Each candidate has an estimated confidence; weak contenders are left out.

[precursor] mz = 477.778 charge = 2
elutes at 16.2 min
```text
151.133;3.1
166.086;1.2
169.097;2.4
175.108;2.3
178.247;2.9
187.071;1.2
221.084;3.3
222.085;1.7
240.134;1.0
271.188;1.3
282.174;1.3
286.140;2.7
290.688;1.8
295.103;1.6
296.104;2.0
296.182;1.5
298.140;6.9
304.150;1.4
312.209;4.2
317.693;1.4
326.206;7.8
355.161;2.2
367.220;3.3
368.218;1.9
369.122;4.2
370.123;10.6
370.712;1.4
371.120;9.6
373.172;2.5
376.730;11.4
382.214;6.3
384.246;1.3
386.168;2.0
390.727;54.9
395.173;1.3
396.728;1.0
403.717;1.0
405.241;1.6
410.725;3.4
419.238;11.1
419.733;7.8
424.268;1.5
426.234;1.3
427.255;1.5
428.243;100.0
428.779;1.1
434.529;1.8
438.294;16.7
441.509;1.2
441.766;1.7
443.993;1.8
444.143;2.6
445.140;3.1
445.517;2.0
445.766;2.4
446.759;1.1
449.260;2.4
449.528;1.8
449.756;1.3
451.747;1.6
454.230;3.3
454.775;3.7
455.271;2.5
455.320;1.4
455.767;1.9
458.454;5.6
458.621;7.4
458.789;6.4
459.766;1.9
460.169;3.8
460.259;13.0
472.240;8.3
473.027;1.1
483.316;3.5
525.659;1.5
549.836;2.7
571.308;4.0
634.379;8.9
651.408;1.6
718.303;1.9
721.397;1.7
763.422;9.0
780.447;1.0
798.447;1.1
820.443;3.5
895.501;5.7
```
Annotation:
y2 +GV: 175.108
y3 +E: 304.150
y5 +PA: 472.240
y6 +V: 571.308
y8 +RA: 798.447
b3 +RRA: 384.246
b4 +V: 483.316
b5^2+ +P: 290.688
b6 +A: 651.408
b6^2+: 326.206
b7 +E: 780.447
b7^2+: 390.727
b8^2+ +G: 419.238
y3-18: 286.140
y5-18: 454.230
b2-17: 296.182
b3-17: 367.220
b5-17^2+: 282.174
b6-17: 634.379
b6-17^2+: 317.693
b7-17: 763.422
b7-17^2+: 382.214
b8-17: 820.443
b8-17^2+: 410.725
a4: 455.320
internal-PAE: 298.140
internal-PAEG: 355.161
internal-RAVP: 424.268
Top candidate: RRAVPAEGV
Probability: 99%
Calculated monoisotopic mass: 953.5407 Da; Protein: Mannosyl-oligosaccharide glucosidase (MOGS, Q13724); Organism: Homo sapiens; Measured neutral mass: 953.541 Da

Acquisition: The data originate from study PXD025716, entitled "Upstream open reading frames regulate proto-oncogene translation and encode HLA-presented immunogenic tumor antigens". The material is from Homo sapiens. Experimental condition: material: CD34-enriched hematopoietic progenitor cells from mobilized blood; clinical group: benign (no hematological malignancy); extract: HLA class I peptides (W6/32 immunoaffinity); method: nano-LC-MS/MS, Orbitrap Fusion Lumos, CID, positive. Note that the peptides were measured with no protease digestion. The fragments were produced by CID.